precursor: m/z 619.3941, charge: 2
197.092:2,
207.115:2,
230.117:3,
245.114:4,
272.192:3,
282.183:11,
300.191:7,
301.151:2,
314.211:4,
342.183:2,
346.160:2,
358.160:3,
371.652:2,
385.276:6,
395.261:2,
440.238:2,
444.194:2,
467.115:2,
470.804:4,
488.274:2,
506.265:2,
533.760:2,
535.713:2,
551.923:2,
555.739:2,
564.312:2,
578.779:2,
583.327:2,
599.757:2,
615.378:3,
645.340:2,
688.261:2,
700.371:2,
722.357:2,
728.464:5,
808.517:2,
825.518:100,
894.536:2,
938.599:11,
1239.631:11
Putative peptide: VSILPLEVIVR
Reliability: very likely, 90%
Molecular formula: C58H104N14O15
Calculated monoisotopic mass: 1236.7806 Da
Explained intensity: 63%
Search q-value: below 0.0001
Organism: Akkermansia muciniphila
Precursor neutral mass: 1236.774 Da
Residues the ladder does not order: V1-I3, E7-R11
Ion assignments: 825.518 (y7), 282.183 (b3-H2O), 938.599 (y8), 300.191 (b3), 728.464 (y6), 615.378 (y5), 395.261 (b4-H2O)

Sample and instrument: This one is from Akkermansia muciniphila ATCC BAA-835. The sample: strain: ATCC BAA-835; treatment: monoculture; medium: BHI base medium; material: cell pellet; time: 24 h. The protein sample was treated with trypsin for digestion. Instrument | timsTOF Pro.